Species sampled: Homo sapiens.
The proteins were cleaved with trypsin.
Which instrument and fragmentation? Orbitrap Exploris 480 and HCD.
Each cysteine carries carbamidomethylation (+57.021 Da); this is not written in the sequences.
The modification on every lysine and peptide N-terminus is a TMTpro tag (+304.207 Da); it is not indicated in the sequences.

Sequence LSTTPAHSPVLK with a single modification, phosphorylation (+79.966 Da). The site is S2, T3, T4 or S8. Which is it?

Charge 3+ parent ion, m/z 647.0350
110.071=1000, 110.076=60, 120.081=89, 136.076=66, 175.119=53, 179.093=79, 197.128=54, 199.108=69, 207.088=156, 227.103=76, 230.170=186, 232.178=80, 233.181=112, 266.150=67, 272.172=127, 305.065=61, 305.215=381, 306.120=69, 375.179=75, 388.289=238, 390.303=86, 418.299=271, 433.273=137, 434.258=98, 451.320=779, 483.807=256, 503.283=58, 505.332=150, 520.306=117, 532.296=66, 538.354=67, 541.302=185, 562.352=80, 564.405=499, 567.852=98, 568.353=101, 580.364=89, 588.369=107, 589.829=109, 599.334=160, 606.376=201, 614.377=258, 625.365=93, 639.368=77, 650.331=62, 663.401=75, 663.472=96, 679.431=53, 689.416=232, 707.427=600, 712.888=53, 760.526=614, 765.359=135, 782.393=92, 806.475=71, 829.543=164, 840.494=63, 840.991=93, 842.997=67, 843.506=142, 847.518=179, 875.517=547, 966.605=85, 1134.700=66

Supporting ion data: b4 at 707.427 and b6 at 875.517. Fit: S8, not T4. b3 at 606.376, b4 at 707.427 and b6 at 875.517 can be matched with the modification on S8, but not with it on T3. Putting the modification on S8 matches b3 at 606.376, b4 at 707.427 and b6 at 875.517; putting it on S2 does not. The modified residue is S8: LSTTPAHS(ph)PVLK.

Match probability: 99%
Peak annotations:
451.320	y1
564.405	y2
663.472	y3
760.526	y4
418.299	b1
505.332	b2
606.376	b3
707.427	b4
875.517	b6
829.543	y5-98
966.605	y6-98
483.807	y6-98^2
1134.700	y8-98
567.852	y8-98^2
588.369	b3-18
689.416	b4-18
541.302	b8-98^2
589.829	b9-98^2
639.368	b10-98^2
390.303	a1
679.431	a4
847.518	a6
614.377	precursor-98^3
197.128	internal PV
199.108	internal TP
305.065	internal HS(ph)
110.071	immonium H
305.215	tag ion
568.353	y8-98^2 iso1